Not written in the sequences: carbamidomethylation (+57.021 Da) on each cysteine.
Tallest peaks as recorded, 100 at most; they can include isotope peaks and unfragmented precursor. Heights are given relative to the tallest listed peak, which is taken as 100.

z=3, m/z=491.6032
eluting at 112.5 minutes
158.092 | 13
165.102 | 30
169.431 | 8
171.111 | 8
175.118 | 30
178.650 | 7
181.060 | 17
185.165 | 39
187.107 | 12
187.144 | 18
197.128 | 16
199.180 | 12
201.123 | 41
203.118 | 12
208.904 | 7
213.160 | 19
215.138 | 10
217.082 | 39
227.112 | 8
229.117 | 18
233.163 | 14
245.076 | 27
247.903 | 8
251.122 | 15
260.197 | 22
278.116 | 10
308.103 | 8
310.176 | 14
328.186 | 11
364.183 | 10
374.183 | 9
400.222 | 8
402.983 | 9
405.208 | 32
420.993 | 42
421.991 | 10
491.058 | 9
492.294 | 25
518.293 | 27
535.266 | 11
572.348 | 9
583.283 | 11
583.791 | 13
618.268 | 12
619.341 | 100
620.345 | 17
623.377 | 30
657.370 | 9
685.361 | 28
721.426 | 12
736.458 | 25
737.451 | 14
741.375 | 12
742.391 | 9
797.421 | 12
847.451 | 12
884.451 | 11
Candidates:
1) LVDVAQDITITER, almost certain, 99%
Calculated monoisotopic mass: 1471.7882 Da
Matched intensity: 32%
Bonds covered: 8 of 12
From protein: DNA-directed RNA polymerase subunit beta' (rpoC, O67763)
Taxon: Aquifex aeolicus
Peak labels:
y_1 +R	175.12
y_3 +TE	405.21
y_4 +I	518.29
y_5 +T	619.34
y_5 2+	310.18
y_7 +DI	847.45
b_2 +LV	213.16
b_3 +D	328.19
b_7	741.38
y_1-NH3	158.09
a_2	185.17
y_5 iso1	620.35

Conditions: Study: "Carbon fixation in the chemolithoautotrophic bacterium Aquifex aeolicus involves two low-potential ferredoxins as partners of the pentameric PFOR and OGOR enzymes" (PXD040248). Sample origin: Aquifex aeolicus. The peptides come from proteins digested with trypsin. Run on Q Exactive, fragmented with HCD.